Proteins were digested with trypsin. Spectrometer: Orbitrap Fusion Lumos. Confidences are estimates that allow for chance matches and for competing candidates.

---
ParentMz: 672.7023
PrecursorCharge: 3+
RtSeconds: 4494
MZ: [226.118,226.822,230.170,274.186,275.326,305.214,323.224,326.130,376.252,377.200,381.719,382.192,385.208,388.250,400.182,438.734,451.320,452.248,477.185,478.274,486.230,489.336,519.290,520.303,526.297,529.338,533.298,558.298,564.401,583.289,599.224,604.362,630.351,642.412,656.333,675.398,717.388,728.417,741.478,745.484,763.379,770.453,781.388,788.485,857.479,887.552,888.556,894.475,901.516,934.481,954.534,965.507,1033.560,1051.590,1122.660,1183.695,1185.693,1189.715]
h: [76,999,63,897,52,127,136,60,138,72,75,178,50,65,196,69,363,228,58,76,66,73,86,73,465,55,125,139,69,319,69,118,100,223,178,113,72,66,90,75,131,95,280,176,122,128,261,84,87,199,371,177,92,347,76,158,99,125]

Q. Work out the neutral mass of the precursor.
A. Taking the proton mass 1.00728 off the m/z and then multiplying by 3 gives 2015.085 Da.

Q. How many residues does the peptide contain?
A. 16 residues in total.

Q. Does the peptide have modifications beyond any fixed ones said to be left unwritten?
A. Yes, the peptide carries a TMTpro tag on the N-terminus and oxidation on M1.

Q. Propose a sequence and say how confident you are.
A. (tmtpro)-M(ox)MPTLAPPSVLSAPQR
Posterior probability: 95%
Runners-up: (tmtpro)-MM(ox)PTLAPPSVLSAPQR (prob. 5%)
The doubt is over which residue is modified.

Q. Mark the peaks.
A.
- y5, 558.298
- y7, 770.453
- y8, 857.479
- y9, 954.534
- y10, 1051.590
- y10 2+, 526.297
- b1, 452.248
- b2, 583.289
- b4, 781.388
- b5, 894.475
- b6, 965.507
- b2-CH4SO, 519.290
- b4-CH4SO, 717.388
- b4-H2O, 763.379
- b6-CH4SO, 901.516
- tag ion, 305.214

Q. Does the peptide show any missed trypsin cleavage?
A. No site was missed.

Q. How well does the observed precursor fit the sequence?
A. Against the calculated m/z of 672.7029, the error is -0.9 ppm.

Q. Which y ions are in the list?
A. y5, y7, y8, y9 and y10.

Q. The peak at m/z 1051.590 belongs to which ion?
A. The signal at m/z 1051.590 is annotated y10: the last 10 residues (PPSVLSAPQR), charge 1+.